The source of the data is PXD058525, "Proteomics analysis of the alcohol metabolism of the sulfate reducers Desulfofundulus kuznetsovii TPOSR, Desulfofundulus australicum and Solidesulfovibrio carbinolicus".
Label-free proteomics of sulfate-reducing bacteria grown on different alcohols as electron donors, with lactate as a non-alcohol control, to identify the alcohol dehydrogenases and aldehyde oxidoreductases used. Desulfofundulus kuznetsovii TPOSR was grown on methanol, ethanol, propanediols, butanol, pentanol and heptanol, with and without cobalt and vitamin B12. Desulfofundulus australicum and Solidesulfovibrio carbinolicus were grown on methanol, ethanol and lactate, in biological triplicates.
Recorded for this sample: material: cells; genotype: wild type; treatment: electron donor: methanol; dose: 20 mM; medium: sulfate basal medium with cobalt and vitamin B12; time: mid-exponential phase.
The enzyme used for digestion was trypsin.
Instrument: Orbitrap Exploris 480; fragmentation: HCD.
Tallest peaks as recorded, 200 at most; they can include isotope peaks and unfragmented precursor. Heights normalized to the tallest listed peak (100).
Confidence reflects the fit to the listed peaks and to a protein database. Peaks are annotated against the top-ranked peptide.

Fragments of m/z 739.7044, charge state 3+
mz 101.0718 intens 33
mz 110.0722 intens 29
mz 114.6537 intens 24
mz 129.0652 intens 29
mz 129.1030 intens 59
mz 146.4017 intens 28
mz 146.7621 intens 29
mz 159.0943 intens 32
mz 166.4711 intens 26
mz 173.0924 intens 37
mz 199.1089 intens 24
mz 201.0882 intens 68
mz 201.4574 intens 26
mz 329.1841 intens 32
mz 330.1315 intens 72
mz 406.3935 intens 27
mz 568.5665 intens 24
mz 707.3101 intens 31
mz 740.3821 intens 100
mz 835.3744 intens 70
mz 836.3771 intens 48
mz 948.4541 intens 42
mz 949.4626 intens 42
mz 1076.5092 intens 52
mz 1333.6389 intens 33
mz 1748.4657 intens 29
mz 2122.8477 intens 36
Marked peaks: y5 = 707.3101, y6 = 835.3744, y7 = 948.4541, y8 = 1076.5092, y10 = 1333.6389, b2 = 201.0882, b3 = 330.1315, a2 = 173.0924, internal ISQ = 329.1841, imm(Q) = 101.0718, imm(H) = 110.0722, y6 isotope = 836.3771, y7 isotope = 949.4626
Sequence: AEEISQIIEQQIQH(+15.99)YESR (0.35)
Precursor neutral mass: 2216.091 Da